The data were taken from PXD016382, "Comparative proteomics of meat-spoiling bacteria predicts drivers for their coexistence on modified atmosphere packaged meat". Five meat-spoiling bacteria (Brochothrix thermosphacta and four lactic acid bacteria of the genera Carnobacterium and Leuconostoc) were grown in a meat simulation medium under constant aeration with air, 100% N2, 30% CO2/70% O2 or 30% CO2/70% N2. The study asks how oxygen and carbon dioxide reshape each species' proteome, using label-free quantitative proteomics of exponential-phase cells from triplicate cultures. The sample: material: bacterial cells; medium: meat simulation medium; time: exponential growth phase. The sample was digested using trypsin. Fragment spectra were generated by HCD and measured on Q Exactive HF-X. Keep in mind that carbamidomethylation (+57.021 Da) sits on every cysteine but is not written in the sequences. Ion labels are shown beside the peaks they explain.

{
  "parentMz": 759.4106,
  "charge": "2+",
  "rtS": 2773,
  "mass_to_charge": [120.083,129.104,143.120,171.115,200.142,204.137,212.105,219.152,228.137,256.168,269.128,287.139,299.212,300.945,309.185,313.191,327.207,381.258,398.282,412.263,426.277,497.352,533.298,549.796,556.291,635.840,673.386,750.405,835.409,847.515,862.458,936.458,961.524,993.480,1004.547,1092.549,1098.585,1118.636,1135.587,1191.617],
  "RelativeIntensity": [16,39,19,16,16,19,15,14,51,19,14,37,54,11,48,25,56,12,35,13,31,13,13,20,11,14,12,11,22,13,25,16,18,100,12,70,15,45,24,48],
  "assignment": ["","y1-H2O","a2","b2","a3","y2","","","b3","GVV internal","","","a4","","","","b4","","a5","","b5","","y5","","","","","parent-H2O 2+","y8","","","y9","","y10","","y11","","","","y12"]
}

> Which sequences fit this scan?
1. GIGVVVGTGMNTEVGK, 99%

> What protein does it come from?
P-type Ca(2+) transporter (RAK27_10050, A0AAW9K9P9, Carnobacterium maltaromaticum), residues 210 to 225.

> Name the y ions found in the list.
y2, y5, y8, y9, y10, y11 and y12.

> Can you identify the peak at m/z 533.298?
m/z 533.298 is y5: the last 5 residues (TEVGK), charge 1+.

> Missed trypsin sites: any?
None present.